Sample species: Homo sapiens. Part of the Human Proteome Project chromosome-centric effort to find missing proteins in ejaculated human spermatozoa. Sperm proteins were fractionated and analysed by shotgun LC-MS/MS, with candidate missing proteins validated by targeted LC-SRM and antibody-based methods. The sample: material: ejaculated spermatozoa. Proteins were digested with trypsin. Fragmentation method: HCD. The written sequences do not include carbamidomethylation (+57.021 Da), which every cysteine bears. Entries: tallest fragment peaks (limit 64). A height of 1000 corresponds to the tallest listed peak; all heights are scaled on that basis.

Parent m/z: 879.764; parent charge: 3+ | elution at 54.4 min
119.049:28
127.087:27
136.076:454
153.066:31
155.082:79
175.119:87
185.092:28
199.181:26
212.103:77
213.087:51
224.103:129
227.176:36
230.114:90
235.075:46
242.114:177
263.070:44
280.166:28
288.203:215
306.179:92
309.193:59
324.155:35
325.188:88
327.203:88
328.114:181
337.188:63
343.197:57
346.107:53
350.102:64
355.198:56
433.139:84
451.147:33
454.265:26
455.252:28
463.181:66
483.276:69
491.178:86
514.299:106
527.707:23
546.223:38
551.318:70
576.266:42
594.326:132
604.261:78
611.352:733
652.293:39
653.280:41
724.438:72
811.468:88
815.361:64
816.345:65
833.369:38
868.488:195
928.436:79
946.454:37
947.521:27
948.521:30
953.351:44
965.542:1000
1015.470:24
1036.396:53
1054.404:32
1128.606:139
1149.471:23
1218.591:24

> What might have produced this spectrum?
QTLPDDYLSM[Oxidation]DTLYPGSLPPELR [near certain, 99%]

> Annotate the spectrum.
127.087 (internal PG-CO); 136.076 (Y immonium); 155.082 (internal PG); 175.119 (y1); 212.103 (b2-H2O); 213.087 (b2-NH3); 224.103 (internal PGS-H2O); 230.114 (b2); 235.075 (internal SM[Oxidation]); 242.114 (internal PGS); 263.070 (internal M[Oxidation]D); 288.203 (y2); 306.179 (y5 2+); 324.155 (internal PPE); 325.188 (b3-H2O); 328.114 (internal PDD); 343.197 (b3); 350.102 (internal SM[Oxidation]D); 355.198 (internal PGSL); 451.147 (internal SM[Oxidation]DT); 483.276 (y9 2+); 491.178 (internal PDDY); 514.299 (y4); 594.326 (y5-NH3); 604.261 (internal PDDYL); 611.352 (y5); 652.293 (b6-H2O); 653.280 (b6-NH3); 724.438 (y6); 811.468 (y7); 815.361 (b7-H2O); 816.345 (b7-NH3); 833.369 (b7); 868.488 (y8); 928.436 (b8-H2O); 946.454 (b8); 948.521 (y9-NH3); 965.542 (y9); 1015.470 (b9-H2O); 1128.606 (y10)

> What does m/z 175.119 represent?
m/z 175.119 is y1: the last residue (R), charge 1+.